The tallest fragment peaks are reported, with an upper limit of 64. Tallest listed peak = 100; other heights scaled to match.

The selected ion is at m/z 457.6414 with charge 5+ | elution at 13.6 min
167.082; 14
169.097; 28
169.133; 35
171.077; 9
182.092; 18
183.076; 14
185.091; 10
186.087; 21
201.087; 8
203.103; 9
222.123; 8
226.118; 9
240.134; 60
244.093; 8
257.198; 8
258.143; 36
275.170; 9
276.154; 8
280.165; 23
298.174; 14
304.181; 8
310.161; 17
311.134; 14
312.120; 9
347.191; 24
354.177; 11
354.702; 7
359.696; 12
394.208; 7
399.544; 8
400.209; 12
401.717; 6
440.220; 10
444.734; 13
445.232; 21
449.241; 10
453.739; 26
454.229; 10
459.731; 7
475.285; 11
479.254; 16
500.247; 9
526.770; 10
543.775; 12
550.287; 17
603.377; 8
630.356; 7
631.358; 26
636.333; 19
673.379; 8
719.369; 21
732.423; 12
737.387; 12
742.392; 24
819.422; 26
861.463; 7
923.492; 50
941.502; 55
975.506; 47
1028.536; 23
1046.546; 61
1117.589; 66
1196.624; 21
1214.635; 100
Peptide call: QAEKPVTTSQPAANEEKKAEK
Probability correct: 0.99
Modifications: none | Formula: C96H162N28O36 | Calculated mass: 2283.1707 Da | Explained intensity: 63% | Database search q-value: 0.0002 | From protein: Putative plasmid stability protein (BG04_5842, A0A0B6AL39) | Position in protein: 132-152 | Species: Priestia megaterium | Observed mass: 2283.171 Da
Explained peaks:
167.082; 14 (unassigned)
169.097; 28 (int. PA)
169.133; 35 (unassigned)
171.077; 9 (unassigned)
182.092; 18 (b2-H2O+)
183.076; 14 (b2-NH3+)
185.091; 10 (int. TT-H2O)
186.087; 21 (int. AN)
201.087; 8 (int. AE)
203.103; 9 (int. TT)
222.123; 8 (unassigned)
226.118; 9 (int. QP)
240.134; 60 (int. PAA)
244.093; 8 (int. NE)
257.198; 8 (int. KK)
258.143; 36 (y2-H2O+)
275.170; 9 (unassigned)
276.154; 8 (y2+)
280.165; 23 (int. PVT-H2O)
298.174; 14 (int. PVT)
304.181; 8 (unassigned)
310.161; 17 (unassigned)
311.134; 14 (b3-H2O+)
312.120; 9 (b3-NH3+)
347.191; 24 (y3+)
354.177; 11 (int. PAAN)
354.702; 7 (unassigned)
359.696; 12 (unassigned)
394.208; 7 (unassigned)
399.544; 8 (unassigned)
400.209; 12 (unassigned)
401.717; 6 (unassigned)
440.220; 10 (unassigned)
444.734; 13 (unassigned)
445.232; 21 (unassigned)
449.241; 10 (unassigned)
453.739; 26 (unassigned)
454.229; 10 (precursor-NH3^5)
459.731; 7 (unassigned)
475.285; 11 (y4+)
479.254; 16 (y8-H2O++)
500.247; 9 (unassigned)
526.770; 10 (b10-H2O++)
543.775; 12 (unassigned)
550.287; 17 (y10-H2O++)
603.377; 8 (y5+)
630.356; 7 (unassigned)
631.358; 26 (unassigned)
636.333; 19 (b6-NH3+)
673.379; 8 (unassigned)
719.369; 21 (y20+++)
732.423; 12 (y6+)
737.387; 12 (b7-NH3+)
742.392; 24 (unassigned)
819.422; 26 (unassigned)
861.463; 7 (y7+)
923.492; 50 (unassigned)
941.502; 55 (unassigned)
975.506; 47 (y8+)
1028.536; 23 (y9-H2O+)
1046.546; 61 (y9+)
1117.589; 66 (y10+)
1196.624; 21 (y11-H2O+)
1214.635; 100 (y11+)

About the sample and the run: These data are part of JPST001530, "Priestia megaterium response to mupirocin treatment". Derived from Priestia megaterium NBRC 15308 = ATCC 14581. Sample conditions: strain: NBRC 15308 (ATCC 14581). The protease here was trypsin. The experiment used Q Exactive as its mass spectrometer.